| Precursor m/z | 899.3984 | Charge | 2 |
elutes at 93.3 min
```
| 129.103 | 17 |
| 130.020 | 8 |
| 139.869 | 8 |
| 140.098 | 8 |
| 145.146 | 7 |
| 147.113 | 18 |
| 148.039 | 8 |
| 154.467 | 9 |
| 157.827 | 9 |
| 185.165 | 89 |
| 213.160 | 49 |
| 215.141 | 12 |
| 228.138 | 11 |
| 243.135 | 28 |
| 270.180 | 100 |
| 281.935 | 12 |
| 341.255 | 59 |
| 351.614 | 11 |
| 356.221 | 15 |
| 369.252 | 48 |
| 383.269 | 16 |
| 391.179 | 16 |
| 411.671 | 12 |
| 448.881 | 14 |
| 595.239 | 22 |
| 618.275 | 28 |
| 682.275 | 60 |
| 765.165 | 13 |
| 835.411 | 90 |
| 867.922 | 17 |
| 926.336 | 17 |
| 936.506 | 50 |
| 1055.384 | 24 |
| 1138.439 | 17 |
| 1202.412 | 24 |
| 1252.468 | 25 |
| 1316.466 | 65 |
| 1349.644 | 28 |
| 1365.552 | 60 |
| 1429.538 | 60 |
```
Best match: LVGVLNM[+15.9949]EDESGM[+15.9949]DEK - 0.99
Modified residues: oxidation on M7 and oxidation on M13 | Calculated monoisotopic mass: 1796.7808 Da | Mass error: +0.8 ppm | Explained intensity: 66% | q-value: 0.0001 | Neutral mass: 1796.782 Da | Order not shown by the fragments: L1-V2, D9-E10, G12-M13, D14-E15
Ion assignments:
```
| 129.103 | 17 | = y1-H2O
| 130.020 | 8 | = none
| 139.869 | 8 | = none
| 140.098 | 8 | = none
| 145.146 | 7 | = none
| 147.113 | 18 | = y1
| 148.039 | 8 | = none
| 154.467 | 9 | = none
| 157.827 | 9 | = none
| 185.165 | 89 | = a2
| 213.160 | 49 | = b2
| 215.141 | 12 | = none
| 228.138 | 11 | = none
| 243.135 | 28 | = none
| 270.180 | 100 | = b3
| 281.935 | 12 | = none
| 341.255 | 59 | = a4
| 351.614 | 11 | = none
| 356.221 | 15 | = none
| 369.252 | 48 | = b4
| 383.269 | 16 | = none
| 391.179 | 16 | = y3
| 411.671 | 12 | = none
| 448.881 | 14 | = none
| 595.239 | 22 | = y5
| 618.275 | 28 | = y6-CH4SO
| 682.275 | 60 | = y6
| 765.165 | 13 | = none
| 835.411 | 90 | = none
| 867.922 | 17 | = none
| 926.336 | 17 | = y8
| 936.506 | 50 | = none
| 1055.384 | 24 | = y9
| 1138.439 | 17 | = none
| 1202.412 | 24 | = y10
| 1252.468 | 25 | = y11-CH4SO
| 1316.466 | 65 | = y11
| 1349.644 | 28 | = none
| 1365.552 | 60 | = y12-CH4SO
| 1429.538 | 60 | = y12
```

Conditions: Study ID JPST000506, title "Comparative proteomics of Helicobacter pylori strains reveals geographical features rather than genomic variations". Experimental condition: organism: Helicobacter pylori. Protease: trypsin.